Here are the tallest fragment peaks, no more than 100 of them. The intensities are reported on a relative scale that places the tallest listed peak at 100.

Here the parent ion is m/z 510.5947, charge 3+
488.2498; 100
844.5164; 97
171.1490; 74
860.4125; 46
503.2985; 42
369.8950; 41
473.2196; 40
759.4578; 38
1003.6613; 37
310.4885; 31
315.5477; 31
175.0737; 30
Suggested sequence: TLEEILEDVPESR
Match confidence: low, 60%
Other contenders: none of these [low, 40%]
Neutral mass: 1528.762 Da
Assignments: y4+ (488.25); b4+ (473.22)

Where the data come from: Source species: Mus musculus. Peptides were generated by digestion with trypsin. Mass spectrometer Orbitrap Exploris 480, fragmentation HCD.